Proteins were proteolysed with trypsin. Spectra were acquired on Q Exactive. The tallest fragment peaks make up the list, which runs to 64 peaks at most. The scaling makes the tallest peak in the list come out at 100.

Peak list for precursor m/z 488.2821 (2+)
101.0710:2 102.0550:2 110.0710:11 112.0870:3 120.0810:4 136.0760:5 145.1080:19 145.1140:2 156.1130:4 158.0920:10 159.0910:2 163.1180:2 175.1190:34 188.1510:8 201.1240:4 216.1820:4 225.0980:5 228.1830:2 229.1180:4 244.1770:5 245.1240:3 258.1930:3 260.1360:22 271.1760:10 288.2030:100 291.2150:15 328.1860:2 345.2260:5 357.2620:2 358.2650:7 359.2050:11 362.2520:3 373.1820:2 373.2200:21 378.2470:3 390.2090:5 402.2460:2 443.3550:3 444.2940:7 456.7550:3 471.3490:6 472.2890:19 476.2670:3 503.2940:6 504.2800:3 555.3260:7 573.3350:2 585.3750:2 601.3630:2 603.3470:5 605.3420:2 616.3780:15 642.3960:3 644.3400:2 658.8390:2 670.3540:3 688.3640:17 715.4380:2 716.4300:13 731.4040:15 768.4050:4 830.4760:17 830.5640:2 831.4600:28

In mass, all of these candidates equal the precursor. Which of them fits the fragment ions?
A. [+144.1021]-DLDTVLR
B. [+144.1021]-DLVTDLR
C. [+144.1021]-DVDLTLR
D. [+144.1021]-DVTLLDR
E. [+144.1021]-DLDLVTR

(B)

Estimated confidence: secure
Interpreted peaks:
175.1190	y1
288.2030	y2
504.2800	y4
603.3470	y5
716.4300	y6
260.1360	b1
373.2200	b2
472.2890	b3
573.3350	b4
688.3640	b5
158.0920	y1-NH3
271.1760	y2-NH3
555.3260	b4-H2O
670.3540	b5-H2O
345.2260	a2
444.2940	a3
201.1240	internal VT
229.1180	internal DL
112.0870	imm. R-NH3
145.1080	cleaved tag